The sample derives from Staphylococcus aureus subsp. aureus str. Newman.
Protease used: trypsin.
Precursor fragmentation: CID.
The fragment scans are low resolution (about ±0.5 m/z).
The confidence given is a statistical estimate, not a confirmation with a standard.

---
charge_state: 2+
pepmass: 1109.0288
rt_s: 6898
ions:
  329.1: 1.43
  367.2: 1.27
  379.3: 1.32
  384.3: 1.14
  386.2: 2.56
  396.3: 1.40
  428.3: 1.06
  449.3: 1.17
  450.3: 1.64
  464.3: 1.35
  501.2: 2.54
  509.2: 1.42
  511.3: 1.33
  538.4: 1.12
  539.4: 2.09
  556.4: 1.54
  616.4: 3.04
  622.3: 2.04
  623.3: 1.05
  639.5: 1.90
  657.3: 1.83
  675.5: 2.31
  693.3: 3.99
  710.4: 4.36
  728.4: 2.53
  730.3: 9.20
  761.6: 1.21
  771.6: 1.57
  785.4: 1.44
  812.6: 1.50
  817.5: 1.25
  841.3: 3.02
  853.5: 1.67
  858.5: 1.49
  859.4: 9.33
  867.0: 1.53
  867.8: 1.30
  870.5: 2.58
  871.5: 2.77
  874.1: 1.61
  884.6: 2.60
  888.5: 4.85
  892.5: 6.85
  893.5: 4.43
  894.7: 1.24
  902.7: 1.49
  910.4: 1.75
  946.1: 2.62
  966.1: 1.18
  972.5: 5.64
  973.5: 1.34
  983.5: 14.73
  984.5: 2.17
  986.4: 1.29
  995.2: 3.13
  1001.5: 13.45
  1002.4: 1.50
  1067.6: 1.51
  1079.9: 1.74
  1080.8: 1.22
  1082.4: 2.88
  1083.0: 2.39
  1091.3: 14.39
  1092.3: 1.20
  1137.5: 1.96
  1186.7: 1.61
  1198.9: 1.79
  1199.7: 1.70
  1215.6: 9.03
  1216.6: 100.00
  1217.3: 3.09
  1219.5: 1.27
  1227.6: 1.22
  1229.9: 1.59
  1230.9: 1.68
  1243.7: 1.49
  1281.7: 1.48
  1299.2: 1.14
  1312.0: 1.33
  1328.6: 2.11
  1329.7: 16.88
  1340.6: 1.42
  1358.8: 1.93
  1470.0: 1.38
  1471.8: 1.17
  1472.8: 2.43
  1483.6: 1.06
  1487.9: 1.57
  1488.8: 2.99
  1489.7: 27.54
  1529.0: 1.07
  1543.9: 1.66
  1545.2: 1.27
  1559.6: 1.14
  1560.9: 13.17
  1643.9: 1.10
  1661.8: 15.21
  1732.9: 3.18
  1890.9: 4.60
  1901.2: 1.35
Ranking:
1) QVVSAATAC(+57.02)IPFLENDDSNR(+10.01) | 99%
Elemental formula: C86[13C]6H147N23[15N]4O34S
Calculated mass: 2216.0407 Da
Mass error: +1.1 ppm
Bond coverage: 13 of 19
Organism: Staphylococcus aureus
Neutral mass: 2216.043 Da
Order not shown by the fragments: Q1-V3, S4-A5, P11-F12, S18-R20
Identified fragments: y(3) 386.2, y(4) 501.2, b(6)-NH3 539.4, y(5) 616.4, b(8)-H2O 710.4, b(8) 728.4, y(6) 730.3, y(7)-H2O 841.3, y(7) 859.4, b(9)-H2O 870.5, b(9)-NH3 871.5, b(9) 888.5, y(17)^2 946.1, y(8) 972.5, y(8) M+1 973.5, b(10)-H2O 983.5, b(10) 1001.5, b(10) M+1 1002.4, y(10) 1216.6, y(11) 1329.7, y(12) 1489.7, y(13) 1560.9, y(14) 1661.8, y(15) 1732.9